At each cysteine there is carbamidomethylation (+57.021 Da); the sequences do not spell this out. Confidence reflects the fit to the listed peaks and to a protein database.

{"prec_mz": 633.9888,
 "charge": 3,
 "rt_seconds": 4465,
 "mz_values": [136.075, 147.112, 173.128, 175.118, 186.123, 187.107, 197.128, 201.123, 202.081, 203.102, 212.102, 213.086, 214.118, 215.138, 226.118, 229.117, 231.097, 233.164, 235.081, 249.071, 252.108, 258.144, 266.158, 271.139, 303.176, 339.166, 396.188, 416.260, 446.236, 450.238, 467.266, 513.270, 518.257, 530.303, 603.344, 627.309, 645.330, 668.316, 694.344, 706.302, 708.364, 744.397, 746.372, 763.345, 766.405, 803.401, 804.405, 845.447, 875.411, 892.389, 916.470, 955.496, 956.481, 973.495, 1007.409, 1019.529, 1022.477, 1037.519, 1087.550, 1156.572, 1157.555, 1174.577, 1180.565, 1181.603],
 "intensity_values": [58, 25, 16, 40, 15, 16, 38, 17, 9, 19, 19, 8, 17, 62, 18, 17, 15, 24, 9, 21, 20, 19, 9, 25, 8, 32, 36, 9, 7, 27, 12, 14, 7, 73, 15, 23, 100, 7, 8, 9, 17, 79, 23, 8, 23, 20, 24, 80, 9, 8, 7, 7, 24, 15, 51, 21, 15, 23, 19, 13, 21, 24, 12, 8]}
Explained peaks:
175.118,y1
303.176,y2
416.260,y3
530.303,y4
645.330,y5
744.397,y6
845.447,y7
973.495,y8
1087.550,y9
1174.577,y10
694.344,y12²⁺
513.270,b5
627.309,b6
955.496,y8-H2O
956.481,y8-NH3
1157.555,y10-NH3
339.166,b3-H2O
396.188,b4-H2O
708.364,b7-H2O
215.138,a2
173.128,int TV-CO
186.123,int VN-CO
187.107,int VS
201.123,int TV
202.081,int SN
214.118,int VN
271.139,int NGV
Ranked matches:
1. EINGVNVSNQTVDNLQR	very high, 99%
Modifications: none | Elemental formula: C77H130N26O30 | Explained intensity: 55% | Bonds covered: 12 of 16 | From protein: CASK (MEDL_45082, A0A8S3TFD3) | Residues: 597-613 | Measured neutral mass: 1898.945 Da | Order taken from the database: E1-V5

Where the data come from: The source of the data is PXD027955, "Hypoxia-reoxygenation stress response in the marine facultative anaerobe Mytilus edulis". Material from Mytilus edulis was analysed. Sample conditions: material: digestive gland mitochondria; extract: phosphoprotein enrichment; treatment: hypoxia-reoxygenation (10 min anoxia, 15 min reoxygenation). The proteins underwent trypsin digestion. Measured on Q Exactive.